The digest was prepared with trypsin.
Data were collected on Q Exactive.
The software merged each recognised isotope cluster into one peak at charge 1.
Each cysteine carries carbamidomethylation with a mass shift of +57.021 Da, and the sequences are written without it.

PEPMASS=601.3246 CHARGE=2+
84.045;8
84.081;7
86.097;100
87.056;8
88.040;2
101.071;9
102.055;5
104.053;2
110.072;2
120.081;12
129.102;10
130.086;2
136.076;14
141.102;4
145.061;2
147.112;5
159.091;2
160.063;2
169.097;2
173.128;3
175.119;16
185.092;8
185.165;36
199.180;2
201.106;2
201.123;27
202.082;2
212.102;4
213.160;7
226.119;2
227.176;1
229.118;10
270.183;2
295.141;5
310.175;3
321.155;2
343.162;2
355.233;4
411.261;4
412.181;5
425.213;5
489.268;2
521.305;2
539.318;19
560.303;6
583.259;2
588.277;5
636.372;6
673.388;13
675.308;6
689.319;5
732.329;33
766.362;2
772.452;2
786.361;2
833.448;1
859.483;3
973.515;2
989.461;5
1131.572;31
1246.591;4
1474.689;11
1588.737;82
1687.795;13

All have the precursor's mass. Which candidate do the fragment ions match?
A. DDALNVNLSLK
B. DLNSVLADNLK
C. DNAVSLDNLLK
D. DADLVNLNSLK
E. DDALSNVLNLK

Final answer: B, DLNSVLADNLK. Count of matched b and y ions: 1 for A, 9 for B, 1 for C, 1 for D and 1 for E.

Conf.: 0.99
What each peak is: y1 (147.112); y4 (489.268); y5 (560.303); y6 (673.388); y7 (772.452); y8 (859.483); y9 (973.515); b2 (229.118); b3 (343.162); y1-H2O (129.102); y1-NH3 (130.086); b4-H2O (412.181); a1 (88.040); a2 (201.123); immonium K-NH3 (84.081); immonium L/I (86.097); immonium N (87.056)